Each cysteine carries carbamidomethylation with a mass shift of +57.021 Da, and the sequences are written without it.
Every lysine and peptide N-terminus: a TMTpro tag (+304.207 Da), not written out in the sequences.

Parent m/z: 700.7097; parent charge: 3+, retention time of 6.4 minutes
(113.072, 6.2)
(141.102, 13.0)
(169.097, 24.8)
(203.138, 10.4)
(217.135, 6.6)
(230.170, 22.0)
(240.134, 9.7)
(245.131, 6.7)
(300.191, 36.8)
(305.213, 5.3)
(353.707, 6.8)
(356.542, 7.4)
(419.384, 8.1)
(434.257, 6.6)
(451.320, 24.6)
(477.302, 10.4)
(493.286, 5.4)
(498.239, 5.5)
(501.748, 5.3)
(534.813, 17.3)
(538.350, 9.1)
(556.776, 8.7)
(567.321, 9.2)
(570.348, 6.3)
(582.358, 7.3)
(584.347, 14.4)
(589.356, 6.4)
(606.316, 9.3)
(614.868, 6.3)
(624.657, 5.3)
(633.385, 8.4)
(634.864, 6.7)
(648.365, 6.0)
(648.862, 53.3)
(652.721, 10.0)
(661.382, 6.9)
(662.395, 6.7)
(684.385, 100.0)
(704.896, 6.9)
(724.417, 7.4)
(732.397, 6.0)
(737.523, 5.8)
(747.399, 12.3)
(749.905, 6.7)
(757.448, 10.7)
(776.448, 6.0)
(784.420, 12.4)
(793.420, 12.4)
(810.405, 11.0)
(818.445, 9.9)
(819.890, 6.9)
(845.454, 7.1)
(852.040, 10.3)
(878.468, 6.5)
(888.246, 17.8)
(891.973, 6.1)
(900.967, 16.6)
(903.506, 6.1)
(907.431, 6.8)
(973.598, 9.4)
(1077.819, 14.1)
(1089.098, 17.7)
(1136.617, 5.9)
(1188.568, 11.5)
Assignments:
203.138,y2
300.191,y3
305.213,tag ion
477.302,b3 2+
534.813,b4 2+
584.347,b5 2+
648.862,b6 2+
684.385,b7 2+
737.523,b1
749.905,b8 2+
784.420,b9-H2O 2+
793.420,b9 2+
891.973,b11-H2O 2+
900.967,b11 2+
Proposed peptides:
1. KTDDVEAMSSQPAL (99%)
Molecular formula: C77[13C]14H152N18[15N]4O31S | Mass error: +0.3 ppm | Bond coverage: 10 of 13 | Protein's organism: Homo sapiens | Neutral mass: 2099.107 Da

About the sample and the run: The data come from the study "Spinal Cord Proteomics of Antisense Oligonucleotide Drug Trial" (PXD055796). Sample origin: Homo sapiens. Sample conditions: run type: fraction series; material: spinal cord tissue; extract: high-pH reversed-phase peptide fraction; fraction: 62. The enzyme used for digestion was trypsin. Instrument: Orbitrap Astral; fragmentation: HCD.